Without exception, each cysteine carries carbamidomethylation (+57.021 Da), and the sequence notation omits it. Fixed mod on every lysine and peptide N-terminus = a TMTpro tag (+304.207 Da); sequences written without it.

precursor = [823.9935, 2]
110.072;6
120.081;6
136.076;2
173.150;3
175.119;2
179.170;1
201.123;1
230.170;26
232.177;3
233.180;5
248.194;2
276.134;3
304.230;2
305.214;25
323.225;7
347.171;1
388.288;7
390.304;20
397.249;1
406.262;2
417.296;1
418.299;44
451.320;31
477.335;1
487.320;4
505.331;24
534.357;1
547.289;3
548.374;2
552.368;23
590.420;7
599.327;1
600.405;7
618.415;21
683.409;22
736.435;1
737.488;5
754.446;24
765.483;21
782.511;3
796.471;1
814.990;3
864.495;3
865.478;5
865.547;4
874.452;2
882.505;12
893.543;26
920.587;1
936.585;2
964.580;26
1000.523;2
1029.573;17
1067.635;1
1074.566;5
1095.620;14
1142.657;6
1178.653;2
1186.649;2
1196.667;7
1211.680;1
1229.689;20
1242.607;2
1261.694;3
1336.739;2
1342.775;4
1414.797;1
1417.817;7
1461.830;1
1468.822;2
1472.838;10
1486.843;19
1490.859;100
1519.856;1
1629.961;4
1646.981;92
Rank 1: ISLFQAMTK (high)
Molecular formula: C63[13C]14H129N13[15N]4O19S | Calculated monoisotopic mass: 1645.9722 Da | Precursor mass error: +0.1 ppm | Matched intensity: 68% | From protein: Plectin isoform X1 (LOC103048428, A0A9F3QTW4) | Observed mass: 1645.972 Da
Peak identities:
immonium F 120.081
SL internal 201.123
FQ internal 276.134
whole tag 305.214
FQA internal 347.171
a1 390.304
b1 418.299
y1 451.320
a2 477.335
b2-18 487.320
b2 505.331
y2-18 534.357
y2 552.368
a3 590.420
b3-18 600.405
b3 618.415
y3 683.409
y4-18 736.435
a4 737.488
y4 754.446
b4 765.483
precursor-18^2 814.990
y5-18 864.495
y5-17 865.478
a5 865.547
y5 882.505
b5 893.543
a6 936.585
b6 964.580
y6 1029.573
b7 1095.620
y7 1142.657
b8-18 1178.653
b8 1196.667
y8-18 1211.680
y8 1229.689
precursor 1646.981

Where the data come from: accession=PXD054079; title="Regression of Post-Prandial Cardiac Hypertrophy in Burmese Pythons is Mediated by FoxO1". The biological material was derived from Python bivittatus. Enzyme used for proteolysis: trypsin. Which instrument? Q Exactive HF-X. These are deconvoluted peaks, so an ion of higher charge, the precursor included, can appear at its 1+ m/z.